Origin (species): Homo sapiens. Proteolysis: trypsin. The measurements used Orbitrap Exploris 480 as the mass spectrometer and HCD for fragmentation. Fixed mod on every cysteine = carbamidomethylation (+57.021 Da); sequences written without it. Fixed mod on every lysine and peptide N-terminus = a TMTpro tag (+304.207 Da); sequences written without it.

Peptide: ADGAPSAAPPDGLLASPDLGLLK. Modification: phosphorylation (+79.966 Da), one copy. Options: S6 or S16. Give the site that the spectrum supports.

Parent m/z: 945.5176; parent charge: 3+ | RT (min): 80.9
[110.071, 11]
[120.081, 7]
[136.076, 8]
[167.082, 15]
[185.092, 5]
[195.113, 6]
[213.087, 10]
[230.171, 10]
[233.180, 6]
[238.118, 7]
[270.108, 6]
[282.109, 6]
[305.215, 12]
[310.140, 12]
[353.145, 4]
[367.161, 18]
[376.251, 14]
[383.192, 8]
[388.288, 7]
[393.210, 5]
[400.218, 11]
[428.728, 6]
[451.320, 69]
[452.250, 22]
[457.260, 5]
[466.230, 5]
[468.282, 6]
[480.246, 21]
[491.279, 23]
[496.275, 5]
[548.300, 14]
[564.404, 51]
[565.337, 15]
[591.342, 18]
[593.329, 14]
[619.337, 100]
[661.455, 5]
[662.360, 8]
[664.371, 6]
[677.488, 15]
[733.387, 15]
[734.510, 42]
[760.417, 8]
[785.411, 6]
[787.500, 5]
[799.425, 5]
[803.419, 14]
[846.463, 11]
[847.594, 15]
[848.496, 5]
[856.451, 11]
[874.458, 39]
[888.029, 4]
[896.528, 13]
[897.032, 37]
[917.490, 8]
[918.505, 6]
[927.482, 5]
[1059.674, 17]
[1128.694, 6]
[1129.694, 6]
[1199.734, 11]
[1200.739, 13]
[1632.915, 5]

b6 at 803.419 and b7 at 874.458 will fit S16 but will not fit S6. The modified residue is S16: ADGAPSAAPPDGLLAS[+79.9663]PDLGLLK.

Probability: 90%
What each peak is: y1 451.32 | y2 564.40 | y3 677.49 | y4 734.51 | y5 847.59 | y7 1059.67 | b1 376.25 | b2 491.28 | b3 548.30 | b4 619.34 | b6 803.42 | b7 874.46 | y8-H3PO4 1128.69 | y9-H3PO4 1199.73 | y15-H3PO4++ 896.53 | b6-H2O 785.41 | b7-H2O 856.45 | b8-H2O 927.48 | a4 591.34 | a7 846.46 | internal PS-H2O 167.08 | internal PS 185.09 | internal PP 195.11 | internal PD 213.09 | internal PDG 270.11 | internal PPD 310.14 | internal PPDG 367.16 | internal PDGL 383.19 | internal PPDGL 480.25 | internal PDGLL 496.28 | internal PPDGLL 593.33 | intact tag 305.22 | y8-H3PO4 iso1 1129.69 | y9-H3PO4 iso1 1200.74